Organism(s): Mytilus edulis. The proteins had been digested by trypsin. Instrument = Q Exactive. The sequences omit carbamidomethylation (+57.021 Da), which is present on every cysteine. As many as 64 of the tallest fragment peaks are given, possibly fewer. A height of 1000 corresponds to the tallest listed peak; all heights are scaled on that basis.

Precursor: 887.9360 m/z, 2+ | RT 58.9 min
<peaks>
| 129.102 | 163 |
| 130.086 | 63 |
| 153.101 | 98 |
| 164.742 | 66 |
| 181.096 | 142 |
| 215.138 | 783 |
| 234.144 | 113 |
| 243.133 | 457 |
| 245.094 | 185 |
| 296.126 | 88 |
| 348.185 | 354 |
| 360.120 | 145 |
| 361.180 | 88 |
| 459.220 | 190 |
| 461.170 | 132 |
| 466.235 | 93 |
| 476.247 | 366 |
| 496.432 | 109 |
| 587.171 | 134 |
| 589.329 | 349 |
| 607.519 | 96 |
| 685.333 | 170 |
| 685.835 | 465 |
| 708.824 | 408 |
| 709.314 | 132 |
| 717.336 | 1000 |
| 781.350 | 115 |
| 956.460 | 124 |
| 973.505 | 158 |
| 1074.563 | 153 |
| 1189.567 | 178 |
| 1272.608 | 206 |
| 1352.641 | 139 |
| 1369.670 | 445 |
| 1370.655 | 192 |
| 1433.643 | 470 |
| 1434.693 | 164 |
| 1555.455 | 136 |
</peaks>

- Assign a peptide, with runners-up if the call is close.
    ELVPM[+15.9949]DTQQQIQNSK (confidence 99%)

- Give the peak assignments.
  129.102: y1-H2O, 130.086: y1-NH3, 215.138: a2, 234.144: y2, 243.133: b2, 245.094: int(PM[+15.9949]), 348.185: y3, 360.120: int(PM[+15.9949]D), 459.220: y4-NH3, 461.170: int(PM[+15.9949]DT), 476.247: y4, 589.329: y5, 685.333: y12-CH4SO²⁺, 708.824: y12-NH3²⁺, 717.336: y12²⁺, 973.505: y8, 1074.563: y9, 1189.567: y10, 1272.608: y11-CH4SO, 1369.670: y12-CH4SO, 1433.643: y12

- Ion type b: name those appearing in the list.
  b2.

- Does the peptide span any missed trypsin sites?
  No missed sites.

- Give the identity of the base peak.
  The peak at m/z 717.336 comes from y12²⁺, that is, the last 12 residues (PMDTQQQIQNSK), charge 2+.